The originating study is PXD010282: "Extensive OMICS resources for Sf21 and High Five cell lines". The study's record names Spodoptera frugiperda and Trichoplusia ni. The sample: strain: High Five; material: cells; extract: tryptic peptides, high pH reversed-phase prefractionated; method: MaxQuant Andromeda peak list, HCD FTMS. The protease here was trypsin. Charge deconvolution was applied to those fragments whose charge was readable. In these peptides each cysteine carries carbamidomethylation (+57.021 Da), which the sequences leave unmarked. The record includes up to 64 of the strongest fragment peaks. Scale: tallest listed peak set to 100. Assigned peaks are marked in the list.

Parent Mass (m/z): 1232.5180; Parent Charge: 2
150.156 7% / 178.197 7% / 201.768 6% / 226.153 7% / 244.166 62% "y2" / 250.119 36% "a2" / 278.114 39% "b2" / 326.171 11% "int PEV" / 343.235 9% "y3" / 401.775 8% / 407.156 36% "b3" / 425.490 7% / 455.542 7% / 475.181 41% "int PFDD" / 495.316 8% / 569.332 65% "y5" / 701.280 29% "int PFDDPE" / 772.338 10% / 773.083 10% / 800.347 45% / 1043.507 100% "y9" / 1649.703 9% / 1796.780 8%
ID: NYEFDFGSDSCVPFDDPEVPK, fairly confident, 90%
Modifications: only the fixed ones; Molecular formula: C110H150N24O39S; Monoisotopic mass: 2463.0213 Da; Share of listed intensity explained: 76%; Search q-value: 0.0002; Species: Trichoplusia ni; Observed mass: 2463.021 Da